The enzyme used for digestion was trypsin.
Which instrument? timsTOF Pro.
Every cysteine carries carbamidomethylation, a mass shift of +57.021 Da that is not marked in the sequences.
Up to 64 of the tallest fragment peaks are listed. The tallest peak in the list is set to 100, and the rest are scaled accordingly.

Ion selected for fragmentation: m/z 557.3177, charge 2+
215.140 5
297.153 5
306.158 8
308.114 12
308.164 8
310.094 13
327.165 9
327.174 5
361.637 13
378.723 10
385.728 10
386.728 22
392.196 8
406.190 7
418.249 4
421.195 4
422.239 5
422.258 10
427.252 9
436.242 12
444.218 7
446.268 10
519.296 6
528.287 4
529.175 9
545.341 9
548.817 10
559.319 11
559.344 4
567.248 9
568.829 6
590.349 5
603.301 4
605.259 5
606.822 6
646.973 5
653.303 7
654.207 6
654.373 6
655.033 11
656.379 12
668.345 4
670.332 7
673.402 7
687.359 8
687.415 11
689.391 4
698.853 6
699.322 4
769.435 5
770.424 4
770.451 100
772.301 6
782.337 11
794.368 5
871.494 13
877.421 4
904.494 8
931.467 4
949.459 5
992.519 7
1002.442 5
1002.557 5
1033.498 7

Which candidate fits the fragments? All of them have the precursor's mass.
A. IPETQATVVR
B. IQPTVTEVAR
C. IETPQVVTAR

Option: C; peptide: IETPQVVTAR. b and y ions matched to peaks: 2 for A, 0 for B and 6 for C.

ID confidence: very high, 99%
Ion assignments: 215.14 = a2 | 327.17 = int. TPQ | 385.73 = y7²⁺ | 427.25 = y8-H2O²⁺ | 446.27 = y4 | 545.34 = y5 | 656.38 = y6-NH3 | 673.40 = y6 | 770.45 = y7 | 871.49 = y8